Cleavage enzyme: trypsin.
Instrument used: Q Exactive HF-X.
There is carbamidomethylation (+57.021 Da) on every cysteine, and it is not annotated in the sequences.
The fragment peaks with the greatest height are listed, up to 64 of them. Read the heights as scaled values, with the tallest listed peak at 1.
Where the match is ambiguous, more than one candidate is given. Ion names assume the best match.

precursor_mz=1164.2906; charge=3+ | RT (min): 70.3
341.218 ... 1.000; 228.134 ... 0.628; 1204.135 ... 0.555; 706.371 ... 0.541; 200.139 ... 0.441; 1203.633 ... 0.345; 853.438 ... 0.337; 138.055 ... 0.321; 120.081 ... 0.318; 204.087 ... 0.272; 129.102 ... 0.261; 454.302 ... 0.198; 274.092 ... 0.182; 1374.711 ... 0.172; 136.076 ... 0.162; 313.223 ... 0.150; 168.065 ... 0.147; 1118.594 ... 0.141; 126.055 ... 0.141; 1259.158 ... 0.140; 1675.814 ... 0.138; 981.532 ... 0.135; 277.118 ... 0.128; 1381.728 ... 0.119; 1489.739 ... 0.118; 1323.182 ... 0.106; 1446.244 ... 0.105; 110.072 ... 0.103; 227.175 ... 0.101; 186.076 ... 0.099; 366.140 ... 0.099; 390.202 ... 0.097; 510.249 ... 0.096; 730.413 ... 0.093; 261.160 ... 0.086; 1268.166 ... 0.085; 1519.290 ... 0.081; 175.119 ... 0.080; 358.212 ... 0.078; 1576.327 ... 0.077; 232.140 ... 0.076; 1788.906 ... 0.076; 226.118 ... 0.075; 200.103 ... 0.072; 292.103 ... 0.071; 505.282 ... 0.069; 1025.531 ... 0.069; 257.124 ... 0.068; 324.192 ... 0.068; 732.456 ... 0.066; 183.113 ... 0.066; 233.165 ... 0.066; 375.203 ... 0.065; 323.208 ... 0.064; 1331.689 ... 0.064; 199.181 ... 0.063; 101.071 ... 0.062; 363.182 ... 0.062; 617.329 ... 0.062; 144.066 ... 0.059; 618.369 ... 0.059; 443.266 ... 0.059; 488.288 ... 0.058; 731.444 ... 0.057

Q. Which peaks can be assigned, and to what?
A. 101.071 is immonium Q; 110.072 is immonium H; 120.081 is immonium F; 175.119 is y1; 199.181 is int LL-CO; 200.139 is a2; 226.118 is int QP; 227.175 is int LL; 228.134 is b2; 232.140 is y2; 233.165 is int LF-CO; 257.124 is int QQ; 261.160 is int LF; 277.118 is int FE; 313.223 is a3; 323.208 is b3-H2O; 324.192 is b3-NH3; 341.218 is b3; 358.212 is int PFL; 363.182 is y3; 390.202 is int LFE; 454.302 is b4; 505.282 is int PFLF; 510.249 is y4; 618.369 is int PFLFL; 706.371 is y6; 730.413 is b6; 731.444 is int PFLFLL; 853.438 is y7; 981.532 is y8; 1118.594 is y9; 1203.633 is y19 2+; 1204.135 is y19 2+ M+1; 1259.158 is y20-NH3 2+; 1323.182 is y21-NH3 2+; 1331.689 is y21 2+; 1374.711 is y11; 1489.739 is y12; 1519.290 is y24 2+; 1675.814 is y13; 1788.906 is y14

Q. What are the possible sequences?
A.
1. NLLLFEVQQPFLFLLWDQQHKFPVFMGR (confidence 99%)

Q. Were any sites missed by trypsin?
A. After K21; 1 in total.

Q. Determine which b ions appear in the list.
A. b2, b3, b4 and b6.